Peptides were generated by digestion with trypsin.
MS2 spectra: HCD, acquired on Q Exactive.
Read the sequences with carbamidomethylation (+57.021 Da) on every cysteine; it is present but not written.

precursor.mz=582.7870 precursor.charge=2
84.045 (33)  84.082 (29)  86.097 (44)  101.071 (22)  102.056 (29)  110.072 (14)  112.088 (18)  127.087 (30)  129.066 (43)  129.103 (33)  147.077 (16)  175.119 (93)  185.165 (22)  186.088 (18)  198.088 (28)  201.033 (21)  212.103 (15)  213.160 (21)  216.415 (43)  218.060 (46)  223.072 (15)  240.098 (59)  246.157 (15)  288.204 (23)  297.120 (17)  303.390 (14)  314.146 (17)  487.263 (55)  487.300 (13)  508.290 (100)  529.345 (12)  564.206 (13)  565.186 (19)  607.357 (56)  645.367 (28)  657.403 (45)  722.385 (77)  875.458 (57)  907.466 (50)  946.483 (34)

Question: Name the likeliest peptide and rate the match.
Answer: EQGQDVGYIR
Assignment confidence: 0.99
Also possible: -

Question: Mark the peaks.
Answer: 175.119: y1, 288.204: y2, 508.290: y4, 607.357: y5, 722.385: y6, 907.466: y8, 240.098: b2-H2O, 297.120: b3-H2O, 102.056: a1, 186.088: QG internal, 314.146: QGQ internal, 84.045: E-H2O immonium, 86.097: L/I immonium, 101.071: Q immonium, 112.088: R-NH3 immonium

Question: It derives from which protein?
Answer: 2-oxoglutarate synthase subunit KorA (korA_2, A0A2L1CAU3), residues 305 to 314; it is shared, with other genes numbering 10.

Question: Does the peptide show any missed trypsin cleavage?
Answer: Missed cleavages: none.

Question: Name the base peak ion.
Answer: The annotation at m/z 508.290 is y4, which stands for the last 4 residues (GYIR), charge 1+.